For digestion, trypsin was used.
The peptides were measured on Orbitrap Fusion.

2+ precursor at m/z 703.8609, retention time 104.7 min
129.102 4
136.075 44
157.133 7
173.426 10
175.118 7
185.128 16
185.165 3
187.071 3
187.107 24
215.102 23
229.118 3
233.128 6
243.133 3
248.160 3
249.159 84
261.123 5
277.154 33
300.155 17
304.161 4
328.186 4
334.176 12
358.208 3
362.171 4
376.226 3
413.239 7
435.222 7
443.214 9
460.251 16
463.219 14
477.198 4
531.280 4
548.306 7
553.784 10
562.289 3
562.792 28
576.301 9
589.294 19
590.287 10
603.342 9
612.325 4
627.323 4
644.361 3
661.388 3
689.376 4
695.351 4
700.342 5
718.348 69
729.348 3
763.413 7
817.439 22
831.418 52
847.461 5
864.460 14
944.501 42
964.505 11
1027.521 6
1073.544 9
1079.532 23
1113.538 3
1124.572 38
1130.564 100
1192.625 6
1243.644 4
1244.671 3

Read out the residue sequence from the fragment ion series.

The precursor at m/z 703.8609 with charge 2+ has a neutral mass of 1405.707 Da.

y series, read from the C-terminus, starting from water plus a proton (19.018):
y1 175.118: +156.100 = R
y2 304.161: +129.043 = E
y? 460.251: +156.090 = a mass that would fit R, or G + V
y? 589.294: +129.043 = E
y? 831.418: +242.124 = a mass that would fit E + L/I, or K + N
y? 944.501: +113.083 = L/I
y? 1073.544: +129.043 = E
y? 1130.564: +57.020 = G
y? 1243.644: +113.080 = L/I
MH+ exceeds the last y ion by 163.07, corresponding to Y

The b series is read from the N-terminus and starts from a proton (1.007):
b2 277.154: +276.147 = a mass that would fit L/I + Y
b3 334.176: +57.022 = G
b4 463.219: +129.043 = E
b5 576.301: +113.082 = L/I

The steps fix YLGEL<242.124>E<156.090>ER, where a mass stands for residues that they leave open. Leu and Ile weigh the same, so both are written L.

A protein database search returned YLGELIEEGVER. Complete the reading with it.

Gap 242.124 -> IE (242.127)
Gap 156.090 -> GV (156.090)
Peptide mass: 1405.709 Da (calculated).

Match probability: 0.99
Peak annotations:
136.08  immonium Y
175.12  y1
187.07  GE internal
229.12  VE internal
243.13  EL internal
249.16  a2
277.15  b2
300.16  LGE internal
304.16  y2
334.18  b3
413.24  LGEL internal
435.22  a4
460.25  y4
463.22  b4
548.31  a5
576.30  b5
589.29  y5
695.35  precursor-17^2
831.42  y7
944.50  y8
1073.54  y9
1113.54  y10-17
1130.56  y10
1243.64  y11
Looks chimeric with: IAVPYTGMIVSTR (2+, m/z 704.39): b2 185.13, y7 763.41, y8 864.46, y9 1027.52, y10 1124.57